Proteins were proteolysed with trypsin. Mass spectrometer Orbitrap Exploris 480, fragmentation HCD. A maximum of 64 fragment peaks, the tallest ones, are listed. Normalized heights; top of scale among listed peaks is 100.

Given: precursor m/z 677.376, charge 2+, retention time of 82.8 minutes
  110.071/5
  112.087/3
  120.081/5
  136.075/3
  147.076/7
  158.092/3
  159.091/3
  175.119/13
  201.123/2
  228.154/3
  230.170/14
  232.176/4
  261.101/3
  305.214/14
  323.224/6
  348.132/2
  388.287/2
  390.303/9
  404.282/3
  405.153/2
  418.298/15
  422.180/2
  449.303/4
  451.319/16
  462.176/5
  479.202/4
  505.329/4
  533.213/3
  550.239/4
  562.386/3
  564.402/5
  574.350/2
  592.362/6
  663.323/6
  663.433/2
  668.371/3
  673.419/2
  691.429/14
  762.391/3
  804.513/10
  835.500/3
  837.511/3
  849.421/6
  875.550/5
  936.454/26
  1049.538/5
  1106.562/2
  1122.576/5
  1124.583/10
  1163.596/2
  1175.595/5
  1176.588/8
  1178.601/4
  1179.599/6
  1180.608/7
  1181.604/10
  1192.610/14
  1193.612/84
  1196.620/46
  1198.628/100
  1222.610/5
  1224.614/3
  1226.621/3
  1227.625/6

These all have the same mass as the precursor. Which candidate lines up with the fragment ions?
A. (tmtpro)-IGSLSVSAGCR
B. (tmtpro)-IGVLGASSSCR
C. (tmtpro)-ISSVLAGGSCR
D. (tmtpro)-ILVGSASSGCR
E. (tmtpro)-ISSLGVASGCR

C, namely (tmtpro)-ISSVLAGGSCR. Matched b and y ions by option: 3 for A, 3 for B, 14 for C, 4 for D and 8 for E.

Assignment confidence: 99%
Assignments:
112.09: imm. R-NH3
158.09: y1-NH3
175.12: y1
261.10: y2-NH3
305.21: whole tag
348.13: y3-NH3
390.30: a1
405.15: y4-NH3
418.30: b1
422.18: y4
462.18: y5-NH3
479.20: y5
505.33: b2
533.21: y6-NH3
550.24: y6
574.35: b3-H2O
592.36: b3
663.32: y7
663.43: a4
668.37: precursor-H2O^2
673.42: b4-H2O
691.43: b4
762.39: y8
804.51: b5
849.42: y9
875.55: b6
936.45: y10